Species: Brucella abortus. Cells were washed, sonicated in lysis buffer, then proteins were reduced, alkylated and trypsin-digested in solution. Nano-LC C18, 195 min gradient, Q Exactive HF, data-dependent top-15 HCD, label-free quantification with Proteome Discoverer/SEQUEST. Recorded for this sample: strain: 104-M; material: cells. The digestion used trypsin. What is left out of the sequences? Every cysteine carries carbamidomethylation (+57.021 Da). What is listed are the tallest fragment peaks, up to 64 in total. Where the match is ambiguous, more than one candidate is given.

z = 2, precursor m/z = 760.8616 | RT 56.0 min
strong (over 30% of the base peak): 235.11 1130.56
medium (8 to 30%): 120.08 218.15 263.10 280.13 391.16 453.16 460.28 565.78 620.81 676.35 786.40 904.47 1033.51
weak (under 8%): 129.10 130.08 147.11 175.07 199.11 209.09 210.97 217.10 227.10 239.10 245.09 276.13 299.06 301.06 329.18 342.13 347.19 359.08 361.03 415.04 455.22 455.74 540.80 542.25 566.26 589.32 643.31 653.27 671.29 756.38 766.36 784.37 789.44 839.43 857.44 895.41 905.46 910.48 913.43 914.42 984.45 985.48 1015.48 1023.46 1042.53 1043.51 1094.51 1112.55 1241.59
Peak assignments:
- y_1, 147.11
- y_2, 218.15
- y_3, 347.19
- y_4, 460.28
- y_5, 589.32
- y_6, 676.35
- y_7, 789.44
- y_8, 904.47
- y_9, 1033.51
- y_10, 1130.56
- y_10^2, 565.78
- b_2, 263.10
- b_3, 391.16
- y_1-H2O, 129.10
- y_3-H2O, 329.18
- y_10-H2O, 1112.55
- y_11-NH3, 1241.59
- y_11-H2O^2, 620.81
- b_2-H2O, 245.09
- a_2, 235.11
- internal PE-CO, 199.11
- internal PE-H2O, 209.09
- internal PE, 227.10
- internal FQ, 276.13
- internal PED, 342.13
- internal PEDL, 455.22
- internal PEDLS, 542.25
- internal PEDLSE, 671.29
- Imm-F, 120.08
Putative peptide: DFQPEDLSELEAK (confident, 99%)
Formula: C66H101N15O26
Theoretical neutral mass: 1519.7042 Da
Precursor mass error: +2.9 ppm
Matched intensity: 73%
Bonds covered: 11 of 12
Protein's organism: Brucella abortus
Neutral mass: 1519.709 Da